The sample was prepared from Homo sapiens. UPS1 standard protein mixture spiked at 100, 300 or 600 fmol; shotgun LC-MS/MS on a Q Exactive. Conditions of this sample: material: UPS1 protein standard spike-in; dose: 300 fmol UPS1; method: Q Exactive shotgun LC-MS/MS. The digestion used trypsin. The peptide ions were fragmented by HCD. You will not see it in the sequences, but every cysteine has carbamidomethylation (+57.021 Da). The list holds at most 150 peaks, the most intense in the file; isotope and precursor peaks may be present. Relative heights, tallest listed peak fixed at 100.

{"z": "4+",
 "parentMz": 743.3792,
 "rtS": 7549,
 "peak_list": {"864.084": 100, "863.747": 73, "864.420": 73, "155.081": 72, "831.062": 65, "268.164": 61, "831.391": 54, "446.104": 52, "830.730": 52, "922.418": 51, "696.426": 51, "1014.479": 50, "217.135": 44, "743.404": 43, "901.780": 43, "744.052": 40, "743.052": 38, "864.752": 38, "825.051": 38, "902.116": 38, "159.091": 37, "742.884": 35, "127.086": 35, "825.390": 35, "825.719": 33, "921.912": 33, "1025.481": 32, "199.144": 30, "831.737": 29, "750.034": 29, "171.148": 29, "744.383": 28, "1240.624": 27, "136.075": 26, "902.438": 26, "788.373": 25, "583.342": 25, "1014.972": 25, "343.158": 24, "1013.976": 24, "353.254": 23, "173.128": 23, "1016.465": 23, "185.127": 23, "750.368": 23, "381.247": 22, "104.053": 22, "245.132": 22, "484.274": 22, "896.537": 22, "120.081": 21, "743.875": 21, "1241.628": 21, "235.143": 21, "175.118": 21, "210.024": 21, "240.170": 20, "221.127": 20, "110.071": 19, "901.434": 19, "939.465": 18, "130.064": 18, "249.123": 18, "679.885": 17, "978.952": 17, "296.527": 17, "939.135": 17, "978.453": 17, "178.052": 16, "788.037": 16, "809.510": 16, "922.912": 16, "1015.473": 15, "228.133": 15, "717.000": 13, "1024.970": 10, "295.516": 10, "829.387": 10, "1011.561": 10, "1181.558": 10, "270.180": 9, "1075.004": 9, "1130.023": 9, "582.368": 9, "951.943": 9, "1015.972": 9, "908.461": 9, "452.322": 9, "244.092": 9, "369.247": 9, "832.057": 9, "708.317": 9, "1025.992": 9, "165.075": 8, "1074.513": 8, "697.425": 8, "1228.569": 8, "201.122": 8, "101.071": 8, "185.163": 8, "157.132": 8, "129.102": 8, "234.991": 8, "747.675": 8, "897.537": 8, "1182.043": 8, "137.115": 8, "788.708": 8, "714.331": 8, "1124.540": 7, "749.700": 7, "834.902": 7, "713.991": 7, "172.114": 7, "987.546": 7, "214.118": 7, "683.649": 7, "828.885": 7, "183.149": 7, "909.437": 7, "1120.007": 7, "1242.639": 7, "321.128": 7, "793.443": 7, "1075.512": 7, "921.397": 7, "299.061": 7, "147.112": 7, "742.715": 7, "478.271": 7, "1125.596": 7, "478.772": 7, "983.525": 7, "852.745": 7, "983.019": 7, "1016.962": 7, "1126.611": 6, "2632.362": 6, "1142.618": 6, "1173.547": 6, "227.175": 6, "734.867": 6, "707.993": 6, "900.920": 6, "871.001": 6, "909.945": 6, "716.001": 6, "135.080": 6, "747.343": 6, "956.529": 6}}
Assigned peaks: 175.118 y1 +R, 478.271 y7^2, 900.920 y14^2, 1024.970 y16^2 +FT, 683.649 y16^3, 1074.513 y17^2 +V, 749.700 y18^3 +V, 1181.558 y19^2 +D, 788.037 y19^3, 830.730 y20^3 +Q, 863.747 y21^3 +V, 901.434 y22^3 +L, 939.135 y23^3 +L, 155.081 b2 +GP, 268.164 b3 +L, 381.247 b4 +L, 834.902 y13-NH3^2, 1016.465 y16-NH3^2, 127.086 a2, 240.170 a3, 353.254 a4, 343.158 int. VQD, 101.071 immonium Q, 104.053 immonium M, 110.071 immonium H, 120.081 immonium F, 478.772 y7^2+i, 750.034 y18^3+i, 750.368 y18^3+2i, 788.373 y19^3+i, 788.708 y19^3+2i, 831.062 y20^3+i, 831.391 y20^3+2i, 864.084 y21^3+i, 864.420 y21^3+2i, 864.752 y21^3+3i, 939.465 y23^3+i, 1016.962 y16-NH3^2+i, 1025.481 y16^2+i
Sequences that fit:
#1 GPLLVQDVVFTDEMAHFDRERIPER isolated at M+1 (probable)
PTMs: none; Formula: C131H205N37O40S; Calculated monoisotopic mass: 2968.4865 Da